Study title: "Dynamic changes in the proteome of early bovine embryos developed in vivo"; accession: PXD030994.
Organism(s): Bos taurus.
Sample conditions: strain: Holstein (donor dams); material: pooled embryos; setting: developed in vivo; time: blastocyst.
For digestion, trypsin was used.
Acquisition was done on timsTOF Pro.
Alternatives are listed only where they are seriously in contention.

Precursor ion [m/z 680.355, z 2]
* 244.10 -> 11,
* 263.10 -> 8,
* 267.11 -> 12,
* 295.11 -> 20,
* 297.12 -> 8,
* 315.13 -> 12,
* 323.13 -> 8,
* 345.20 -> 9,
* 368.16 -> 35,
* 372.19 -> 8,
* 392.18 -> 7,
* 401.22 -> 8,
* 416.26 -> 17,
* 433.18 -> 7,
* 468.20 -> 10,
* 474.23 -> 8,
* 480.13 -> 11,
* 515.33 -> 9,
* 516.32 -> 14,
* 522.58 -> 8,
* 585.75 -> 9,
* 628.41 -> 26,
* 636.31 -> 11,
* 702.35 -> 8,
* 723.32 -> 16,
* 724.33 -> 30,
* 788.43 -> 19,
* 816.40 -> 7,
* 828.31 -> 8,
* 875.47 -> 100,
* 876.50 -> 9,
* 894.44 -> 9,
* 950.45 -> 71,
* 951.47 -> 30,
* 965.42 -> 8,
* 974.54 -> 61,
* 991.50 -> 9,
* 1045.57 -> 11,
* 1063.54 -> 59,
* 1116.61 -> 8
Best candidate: ENAAVSC[Carbamidomethyl]LVGALR
Reliability: confident, 99%
Molecular formula: C56H98N18O19S
Explained intensity: 43%
Bonds covered: 8 of 12
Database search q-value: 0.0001
From protein: FAS-associated death domain protein (FADD, Q645M6)
Location: 154-166
Precursor neutral mass: 1358.695 Da
Residues whose order the peaks leave open: E1-N2, G10-R13
Peak assignments:
y4 416.26
y5 +V 515.33
y6 +L 628.41
y7 +C[Carbamidomethyl] 788.43
y8 +S 875.47
y9 +V 974.54
y10 +A 1045.57
y11 +A 1116.61
b3 +ENA 315.13
b3-H2O 297.12
b4-H2O 368.16
b5-NH3 468.20